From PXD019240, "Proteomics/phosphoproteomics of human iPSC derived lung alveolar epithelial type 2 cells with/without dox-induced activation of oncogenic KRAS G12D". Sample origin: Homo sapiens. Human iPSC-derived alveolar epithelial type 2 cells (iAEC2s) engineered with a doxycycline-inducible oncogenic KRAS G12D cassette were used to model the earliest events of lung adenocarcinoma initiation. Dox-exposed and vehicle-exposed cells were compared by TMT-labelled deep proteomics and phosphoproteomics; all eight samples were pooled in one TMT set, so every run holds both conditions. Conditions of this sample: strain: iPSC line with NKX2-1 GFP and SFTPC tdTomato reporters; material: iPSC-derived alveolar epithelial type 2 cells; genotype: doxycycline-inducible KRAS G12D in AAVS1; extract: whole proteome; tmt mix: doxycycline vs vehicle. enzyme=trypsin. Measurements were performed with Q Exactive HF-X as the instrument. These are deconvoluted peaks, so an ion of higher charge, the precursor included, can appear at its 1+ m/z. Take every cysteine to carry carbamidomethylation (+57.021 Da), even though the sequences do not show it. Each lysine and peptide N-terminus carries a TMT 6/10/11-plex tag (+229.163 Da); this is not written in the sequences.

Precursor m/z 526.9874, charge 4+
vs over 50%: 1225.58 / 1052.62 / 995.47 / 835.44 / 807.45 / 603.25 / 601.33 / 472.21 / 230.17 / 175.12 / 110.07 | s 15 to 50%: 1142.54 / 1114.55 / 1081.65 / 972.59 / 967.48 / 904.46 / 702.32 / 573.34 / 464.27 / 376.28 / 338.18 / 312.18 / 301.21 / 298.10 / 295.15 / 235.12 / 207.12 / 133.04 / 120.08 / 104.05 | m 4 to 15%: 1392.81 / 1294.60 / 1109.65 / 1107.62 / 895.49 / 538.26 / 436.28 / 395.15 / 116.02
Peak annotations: 601.33: b3 | 110.07: imm. H | 807.45: a5 | 603.25: y4 | 230.17: cleaved tag | 175.12: y1 | 1225.58: b8-H2O | 995.47: b6 | 472.21: y3 | 835.44: b5 | 133.04: imm. C(cam) | 464.27: b2 | 967.48: a6 | 1114.55: a7 | 573.34: a3 | 235.12: int. HP | 120.08: imm. F | 301.21: b1 | 207.12: int. HP-CO | 298.10: int. HC | 702.32: y5 | 312.18: y2 | 104.05: imm. M | 1142.54: b7 | 295.15: y2-NH3 | 436.28: a2 | 395.15: int. PHC
First choice: AYHPHCFTCVMCHR 99%
Modified residues: only the fixed ones | Theoretical neutral mass: 2103.9215 Da | Matched intensity: 83% | Taxon: Homo sapiens | Measured neutral mass: 2103.920 Da | Residues whose order the peaks leave open: P4-H5, T8-C9